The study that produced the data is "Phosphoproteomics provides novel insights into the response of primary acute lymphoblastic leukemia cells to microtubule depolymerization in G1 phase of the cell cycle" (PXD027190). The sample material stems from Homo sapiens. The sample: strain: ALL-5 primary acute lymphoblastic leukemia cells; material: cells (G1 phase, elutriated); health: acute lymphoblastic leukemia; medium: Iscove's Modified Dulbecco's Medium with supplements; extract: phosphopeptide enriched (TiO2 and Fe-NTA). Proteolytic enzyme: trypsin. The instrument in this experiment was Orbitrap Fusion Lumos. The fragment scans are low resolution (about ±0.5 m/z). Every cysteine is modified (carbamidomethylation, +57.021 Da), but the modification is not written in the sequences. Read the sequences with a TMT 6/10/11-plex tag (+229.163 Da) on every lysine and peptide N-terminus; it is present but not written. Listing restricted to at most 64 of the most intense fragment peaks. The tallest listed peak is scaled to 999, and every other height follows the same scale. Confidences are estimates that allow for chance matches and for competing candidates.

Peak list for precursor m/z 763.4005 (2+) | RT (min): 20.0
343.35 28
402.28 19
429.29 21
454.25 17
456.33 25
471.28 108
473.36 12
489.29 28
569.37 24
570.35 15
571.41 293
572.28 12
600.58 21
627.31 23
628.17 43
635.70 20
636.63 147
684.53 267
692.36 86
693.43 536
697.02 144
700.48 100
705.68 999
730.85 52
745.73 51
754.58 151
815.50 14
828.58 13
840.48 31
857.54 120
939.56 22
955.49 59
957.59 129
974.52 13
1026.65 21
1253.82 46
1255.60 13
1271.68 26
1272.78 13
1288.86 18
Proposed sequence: LIDRTES(ph)LNR
Confidence: confident, 98%
Mods: phosphorylation on S7
Calculated mass: 1524.7864 Da
Precursor mass error: +0.0 ppm
Matched intensity: 29%
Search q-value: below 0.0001
Protein match: Lymphocyte-specific protein 1 (LSP1, P33241)
Ions assigned:
* 343.35 = b1
* 402.28 = y3
* 429.29 = y7-H3PO4++
* 456.33 = b2
* 471.28 = y4-H3PO4
* 569.37 = y4
* 571.41 = b3
* 572.28 = b3 M+1
* 627.31 = b9-H3PO4++
* 754.58 = precursor-H2O++
* 828.58 = b5
* 857.54 = y7-H3PO4
* 939.56 = b6-H2O
* 955.49 = y7
* 957.59 = b6
* 1026.65 = b7-H3PO4
* 1253.82 = b9-H3PO4